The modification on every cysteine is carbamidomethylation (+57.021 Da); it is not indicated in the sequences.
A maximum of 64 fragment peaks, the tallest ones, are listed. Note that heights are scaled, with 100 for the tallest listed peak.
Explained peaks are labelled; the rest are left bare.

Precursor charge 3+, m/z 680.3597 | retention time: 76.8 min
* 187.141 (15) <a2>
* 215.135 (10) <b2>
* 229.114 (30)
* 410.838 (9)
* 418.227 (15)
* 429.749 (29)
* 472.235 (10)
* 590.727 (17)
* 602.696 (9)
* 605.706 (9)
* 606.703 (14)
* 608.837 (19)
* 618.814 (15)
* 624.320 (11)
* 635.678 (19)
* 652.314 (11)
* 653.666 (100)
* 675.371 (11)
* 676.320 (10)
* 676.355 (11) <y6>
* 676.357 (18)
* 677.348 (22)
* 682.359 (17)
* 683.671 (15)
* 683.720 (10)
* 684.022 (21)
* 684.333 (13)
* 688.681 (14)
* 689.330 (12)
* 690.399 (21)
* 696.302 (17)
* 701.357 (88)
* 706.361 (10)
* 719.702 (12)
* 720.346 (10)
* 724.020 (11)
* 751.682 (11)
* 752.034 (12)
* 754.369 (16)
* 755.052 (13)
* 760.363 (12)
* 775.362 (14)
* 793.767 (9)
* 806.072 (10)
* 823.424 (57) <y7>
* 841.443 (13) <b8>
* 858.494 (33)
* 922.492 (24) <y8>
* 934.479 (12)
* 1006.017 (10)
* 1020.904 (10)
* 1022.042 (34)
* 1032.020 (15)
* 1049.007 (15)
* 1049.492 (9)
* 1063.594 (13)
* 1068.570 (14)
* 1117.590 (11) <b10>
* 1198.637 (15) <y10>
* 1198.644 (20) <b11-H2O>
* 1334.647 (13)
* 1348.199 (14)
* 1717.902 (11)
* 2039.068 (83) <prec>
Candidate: LTGIENNVYLVFADTELK - fairly high
Chemical formula: C93H147N21O30
Mass error: -2.5 ppm
Backbone bonds with an ion: 5 of 17
Protein: DUF3501 family protein (CPM_0889, A0A1N5UC08)
Protein's organism: Cuniculiplasma divulgatum
Measured neutral mass: 2038.057 Da
Stretches of unproven order: L1-T2, G3-V8, Y9-L10, A13-K18

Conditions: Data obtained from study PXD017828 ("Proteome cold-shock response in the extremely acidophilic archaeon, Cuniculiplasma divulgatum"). Derived from Cuniculiplasma divulgatum. The protease here was trypsin.